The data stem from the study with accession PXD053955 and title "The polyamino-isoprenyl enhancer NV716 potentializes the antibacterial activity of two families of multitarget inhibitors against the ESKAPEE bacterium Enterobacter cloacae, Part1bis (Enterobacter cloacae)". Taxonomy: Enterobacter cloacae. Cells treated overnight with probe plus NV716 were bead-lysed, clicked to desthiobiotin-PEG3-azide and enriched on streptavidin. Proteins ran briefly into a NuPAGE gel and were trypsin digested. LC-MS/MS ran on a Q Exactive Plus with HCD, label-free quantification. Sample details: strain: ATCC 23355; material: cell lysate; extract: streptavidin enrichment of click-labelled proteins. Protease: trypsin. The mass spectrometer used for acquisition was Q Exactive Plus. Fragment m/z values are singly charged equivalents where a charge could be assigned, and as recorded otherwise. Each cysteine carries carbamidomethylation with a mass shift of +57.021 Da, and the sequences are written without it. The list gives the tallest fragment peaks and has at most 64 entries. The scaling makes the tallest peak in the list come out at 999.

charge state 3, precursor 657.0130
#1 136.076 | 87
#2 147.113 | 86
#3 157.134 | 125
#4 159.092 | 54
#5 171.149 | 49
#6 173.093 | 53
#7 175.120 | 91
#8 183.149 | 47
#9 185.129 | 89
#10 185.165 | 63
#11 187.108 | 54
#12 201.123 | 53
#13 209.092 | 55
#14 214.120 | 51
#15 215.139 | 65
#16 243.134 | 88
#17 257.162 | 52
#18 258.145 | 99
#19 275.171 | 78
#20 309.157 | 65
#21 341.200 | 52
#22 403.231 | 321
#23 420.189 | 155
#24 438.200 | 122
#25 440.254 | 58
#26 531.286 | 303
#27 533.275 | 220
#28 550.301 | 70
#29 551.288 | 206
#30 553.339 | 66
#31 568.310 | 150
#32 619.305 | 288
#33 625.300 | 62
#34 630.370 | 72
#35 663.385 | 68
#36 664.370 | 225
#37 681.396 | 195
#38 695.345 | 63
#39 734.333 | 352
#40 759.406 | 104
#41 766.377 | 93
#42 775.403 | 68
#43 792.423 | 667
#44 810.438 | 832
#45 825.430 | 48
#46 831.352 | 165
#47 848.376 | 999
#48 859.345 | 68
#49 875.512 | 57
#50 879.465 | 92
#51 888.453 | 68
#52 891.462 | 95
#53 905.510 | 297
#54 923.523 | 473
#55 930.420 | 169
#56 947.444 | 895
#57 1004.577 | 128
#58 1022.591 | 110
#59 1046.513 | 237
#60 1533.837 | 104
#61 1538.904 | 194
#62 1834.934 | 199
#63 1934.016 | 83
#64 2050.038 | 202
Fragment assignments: y1 = 147.113 | internal-AT = 173.093 | b2-NH3 = 209.092 | internal-VN = 214.120 | internal-TL = 215.139 | internal-IE = 243.134 | y2-H2O = 257.162 | y2-NH3 = 258.145 | y2 = 275.171 | y4 = 403.231 | b5-NH3 = 438.200 | internal-PGATL = 440.254 | b6-H2O = 550.301 | b6-NH3 = 551.288 | internal-PGATLI = 553.339 | b6 = 568.310 | y6 = 619.305 | b7-H2O = 663.385 | b7-NH3 = 664.370 | b7 = 681.396 | y7 = 734.333 | b8-H2O = 792.423 | b8 = 810.438 | y8-NH3 = 831.352 | y8 = 848.376 | b9-H2O = 905.510 | b9 = 923.523 | y9-NH3 = 930.420 | y9 = 947.444 | b10-H2O = 1004.577 | b10 = 1022.591 | y10 = 1046.513
First choice: QPGATLIELVVNDSEGAQK, probability 99%
Modified residues: none; Elemental formula: C84H141N23O31; Precursor mass error: +0.4 ppm; Explained intensity: 71%; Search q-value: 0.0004; Protein's organism: Enterobacter cloacae; Measured neutral mass: 1968.017 Da